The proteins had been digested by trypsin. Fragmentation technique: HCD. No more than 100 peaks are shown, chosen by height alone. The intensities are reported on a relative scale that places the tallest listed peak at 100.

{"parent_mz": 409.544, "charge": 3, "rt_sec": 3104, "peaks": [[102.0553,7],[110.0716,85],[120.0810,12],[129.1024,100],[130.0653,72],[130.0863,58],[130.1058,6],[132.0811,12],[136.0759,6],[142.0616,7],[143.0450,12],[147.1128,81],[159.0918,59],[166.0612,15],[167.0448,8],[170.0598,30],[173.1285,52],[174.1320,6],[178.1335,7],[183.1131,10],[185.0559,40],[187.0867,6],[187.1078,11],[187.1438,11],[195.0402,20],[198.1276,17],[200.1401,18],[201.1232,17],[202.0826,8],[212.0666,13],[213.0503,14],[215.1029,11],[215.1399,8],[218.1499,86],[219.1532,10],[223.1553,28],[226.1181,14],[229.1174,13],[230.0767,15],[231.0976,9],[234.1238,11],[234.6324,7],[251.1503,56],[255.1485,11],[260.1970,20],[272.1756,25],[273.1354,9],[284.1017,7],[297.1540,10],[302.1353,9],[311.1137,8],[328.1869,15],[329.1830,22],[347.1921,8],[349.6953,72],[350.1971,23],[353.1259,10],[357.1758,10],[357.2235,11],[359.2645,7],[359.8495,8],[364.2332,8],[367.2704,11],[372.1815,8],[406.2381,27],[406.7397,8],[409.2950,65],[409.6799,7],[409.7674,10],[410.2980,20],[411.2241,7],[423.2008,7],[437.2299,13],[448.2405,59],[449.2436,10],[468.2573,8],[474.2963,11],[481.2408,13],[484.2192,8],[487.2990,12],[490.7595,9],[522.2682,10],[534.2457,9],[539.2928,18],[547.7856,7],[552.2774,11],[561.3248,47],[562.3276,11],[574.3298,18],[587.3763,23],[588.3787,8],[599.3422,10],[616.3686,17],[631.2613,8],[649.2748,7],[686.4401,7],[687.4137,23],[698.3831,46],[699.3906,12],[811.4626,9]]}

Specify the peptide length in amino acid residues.
Length: 10 residues.

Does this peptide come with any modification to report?
Modifications to report: none.

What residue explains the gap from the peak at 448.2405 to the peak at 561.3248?
A residue mass of 113.0841, that of leucine or isoleucine (L/I), matches the observed gap of 113.0843.

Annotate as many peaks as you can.
147.1128 → y1
218.1499 → y2
347.1921 → y3
448.2405 → y4
561.3248 → y5
698.3831 → y6
349.6953 → y6++
811.4626 → y7
406.2381 → y7++
230.0767 → b2
129.1024 → y1-H2O
130.0863 → y1-NH3
200.1401 → y2-H2O
201.1232 → y2-NH3
329.1830 → y3-H2O
490.7595 → y8-NH3++
547.7856 → y9-NH3++
212.0666 → b2-H2O
213.0503 → b2-NH3
649.2748 → b5-NH3
202.0826 → a2
187.1438 → internal IT-CO
215.1399 → internal IT
223.1553 → internal IH-CO
231.0976 → internal TE
251.1503 → internal IH
302.1353 → internal TEA
364.2332 → internal IHI
437.2299 → internal WIH
481.2408 → internal HITE
102.0553 → imm(E)
110.0716 → imm(H)
159.0918 → imm(W)
130.1058 → y1-H2O iso1
219.1532 → y2 iso1
350.1971 → y6++ iso1
406.7397 → y7++ iso1
449.2436 → y4 iso1
562.3276 → y5 iso1
699.3906 → y6 iso1

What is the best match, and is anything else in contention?
#1 DNWIHITEAK, near certain, 99%

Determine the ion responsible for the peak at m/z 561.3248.
The ion y5 gives the peak at m/z 561.3248; it corresponds to the last 5 residues (ITEAK), charge 1+.

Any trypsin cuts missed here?
No, none.

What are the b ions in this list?
b2.